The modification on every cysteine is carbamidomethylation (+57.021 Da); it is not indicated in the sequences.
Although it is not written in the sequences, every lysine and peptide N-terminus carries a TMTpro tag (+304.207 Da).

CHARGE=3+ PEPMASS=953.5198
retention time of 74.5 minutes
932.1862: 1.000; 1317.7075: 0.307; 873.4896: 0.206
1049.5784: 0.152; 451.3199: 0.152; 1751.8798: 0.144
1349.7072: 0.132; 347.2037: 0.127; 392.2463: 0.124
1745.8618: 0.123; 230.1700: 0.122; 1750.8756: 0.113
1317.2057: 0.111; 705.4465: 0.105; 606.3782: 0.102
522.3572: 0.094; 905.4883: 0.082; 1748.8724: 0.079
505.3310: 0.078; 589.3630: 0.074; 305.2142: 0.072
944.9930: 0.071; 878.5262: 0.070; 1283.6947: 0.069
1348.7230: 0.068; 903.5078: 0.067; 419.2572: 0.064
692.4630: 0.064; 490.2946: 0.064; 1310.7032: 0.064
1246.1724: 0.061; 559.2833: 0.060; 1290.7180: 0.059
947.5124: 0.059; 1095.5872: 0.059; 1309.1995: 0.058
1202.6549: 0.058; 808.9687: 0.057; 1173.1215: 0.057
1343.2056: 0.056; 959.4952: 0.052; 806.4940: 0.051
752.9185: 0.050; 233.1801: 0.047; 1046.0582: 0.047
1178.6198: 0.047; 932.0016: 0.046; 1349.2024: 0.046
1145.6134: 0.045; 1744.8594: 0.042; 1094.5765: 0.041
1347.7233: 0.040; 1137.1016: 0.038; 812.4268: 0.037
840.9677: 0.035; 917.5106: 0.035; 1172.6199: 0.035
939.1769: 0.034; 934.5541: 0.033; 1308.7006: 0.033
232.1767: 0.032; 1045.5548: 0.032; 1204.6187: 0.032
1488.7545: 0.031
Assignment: SITVTQDEGIRPSTTM(ox)EGLAK, probability 99%
Calculated monoisotopic mass: 2857.5352 Da | Precursor mass error: +0.8 ppm | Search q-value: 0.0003 | Source protein: 3-ketoacyl-CoA thiolase, peroxisomal (ACAA1, P09110) | Position in protein: 239-259 | Taxon: Homo sapiens | Stretches of unproven order: G9-I10, P12-E17, G18-L19
Peak annotations:
tag ion	305.2142
b1	392.2463
y1	451.3199
b2	505.3310
y2	522.3572
b3	606.3782
y4	692.4630
b4	705.4465
b11^2	752.9185
b5	806.4940
y13-CH4SO^2	808.9687
y13^2	840.9677
y14-CH4SO^2	873.4896
y14^2	905.4883
precursor-CH4SO^3	932.1862
b6	934.5541
precursor-H2O^3	947.5124
b7	1049.5784
b8	1178.6198
b20^2	1204.6187
y10-CH4SO	1290.7180
b10	1348.7230

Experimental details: The sample is from Homo sapiens. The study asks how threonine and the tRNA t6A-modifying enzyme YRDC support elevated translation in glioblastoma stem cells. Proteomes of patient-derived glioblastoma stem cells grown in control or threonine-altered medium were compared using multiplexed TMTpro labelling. Sample details: strain: GSC456; material: glioblastoma stem cells; health: glioblastoma; fraction: 04. Enzyme: trypsin. Mass spectrometer Orbitrap Fusion Lumos, fragmentation HCD.